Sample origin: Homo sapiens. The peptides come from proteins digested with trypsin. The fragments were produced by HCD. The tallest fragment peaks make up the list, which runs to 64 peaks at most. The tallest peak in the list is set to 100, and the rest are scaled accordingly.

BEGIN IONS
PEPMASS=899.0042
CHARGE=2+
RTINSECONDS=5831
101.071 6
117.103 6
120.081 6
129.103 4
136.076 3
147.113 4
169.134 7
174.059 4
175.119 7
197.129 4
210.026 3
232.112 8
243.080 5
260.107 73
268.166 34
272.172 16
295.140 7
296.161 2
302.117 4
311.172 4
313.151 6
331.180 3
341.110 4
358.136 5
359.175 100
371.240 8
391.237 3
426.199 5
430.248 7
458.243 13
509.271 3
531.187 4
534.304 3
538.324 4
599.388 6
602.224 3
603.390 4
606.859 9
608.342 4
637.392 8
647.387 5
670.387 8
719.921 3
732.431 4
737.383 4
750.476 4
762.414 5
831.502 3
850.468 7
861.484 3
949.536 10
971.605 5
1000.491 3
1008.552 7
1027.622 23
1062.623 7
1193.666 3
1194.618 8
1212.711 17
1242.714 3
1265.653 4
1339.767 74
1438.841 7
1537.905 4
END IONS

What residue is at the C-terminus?
K = lysine.

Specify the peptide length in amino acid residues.
The peptide has 16 residues.

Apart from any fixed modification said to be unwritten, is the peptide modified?
Yes. Modification(s): carbamidomethylation on C2.

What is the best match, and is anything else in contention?
VC[Carbamidomethyl]VVPSQPVVELVLMK, almost certain

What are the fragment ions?
- y1, 147.113
- y3, 391.237
- y5, 603.390
- y6, 732.431
- y7, 831.502
- y9, 1027.622
- y11, 1242.714
- y12, 1339.767
- y12++, 670.387
- y13, 1438.841
- y13++, 719.921
- y14, 1537.905
- b2, 260.107
- b3, 359.175
- b4, 458.243
- b11, 1194.618
- y1-H2O, 129.103
- a2, 232.112
- a3, 331.180
- a4, 430.248
- VP-CO internal, 169.134
- VP internal, 197.129
- PSQ-H2O internal, 295.140
- PSQ internal, 313.151
- PSQPV internal, 509.271
- PVVEL internal, 538.324
- PSQPVV internal, 608.342
- PVVELV internal, 637.392
- Q immonium, 101.071